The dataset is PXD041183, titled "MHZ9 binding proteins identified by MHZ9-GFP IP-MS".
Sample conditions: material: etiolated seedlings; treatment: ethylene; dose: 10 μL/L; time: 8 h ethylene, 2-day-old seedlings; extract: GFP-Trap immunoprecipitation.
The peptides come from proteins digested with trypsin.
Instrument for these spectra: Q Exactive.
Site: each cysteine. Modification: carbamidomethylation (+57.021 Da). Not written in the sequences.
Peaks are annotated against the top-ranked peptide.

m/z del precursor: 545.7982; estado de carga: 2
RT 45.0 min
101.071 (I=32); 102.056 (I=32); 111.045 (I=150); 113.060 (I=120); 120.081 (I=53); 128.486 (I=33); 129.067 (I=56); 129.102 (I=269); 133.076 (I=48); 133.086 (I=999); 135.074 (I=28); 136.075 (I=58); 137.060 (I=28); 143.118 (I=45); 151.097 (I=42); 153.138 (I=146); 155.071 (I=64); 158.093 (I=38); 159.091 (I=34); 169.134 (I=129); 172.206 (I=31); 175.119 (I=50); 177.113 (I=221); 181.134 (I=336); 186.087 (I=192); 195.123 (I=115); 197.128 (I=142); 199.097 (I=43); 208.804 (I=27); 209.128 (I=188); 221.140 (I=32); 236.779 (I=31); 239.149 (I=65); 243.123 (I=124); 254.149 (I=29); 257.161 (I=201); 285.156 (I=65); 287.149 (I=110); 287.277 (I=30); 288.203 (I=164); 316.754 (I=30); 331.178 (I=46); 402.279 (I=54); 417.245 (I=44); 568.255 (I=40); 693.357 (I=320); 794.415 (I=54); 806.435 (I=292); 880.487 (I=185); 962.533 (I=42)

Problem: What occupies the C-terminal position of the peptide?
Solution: It is arginine (R).

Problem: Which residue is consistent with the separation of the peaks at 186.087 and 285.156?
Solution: The residue matching the gap of 99.069 is valine (V), residue mass 99.068.

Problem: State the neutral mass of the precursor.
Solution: 1089.582 Da, which is the difference m/z − 1.00728 multiplied by 2.

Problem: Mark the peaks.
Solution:
175.119	y1
288.203	y2
417.245	y3
693.357	y5
806.435	y6
962.533	y8
129.067	b2
186.087	b3
285.156	b4
101.071	a2
158.093	a3
257.161	a4
102.056	immonium E
120.081	immonium F

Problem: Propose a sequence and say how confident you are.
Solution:
* GAGVIFEEIR [0.99]

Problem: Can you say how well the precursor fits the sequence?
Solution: A theoretical m/z of 545.7982 puts the error at 0.0 ppm.

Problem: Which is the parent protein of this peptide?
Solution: Phosphofructokinase domain-containing protein (OsJ_20149, A3B8G2), residues 245 to 254.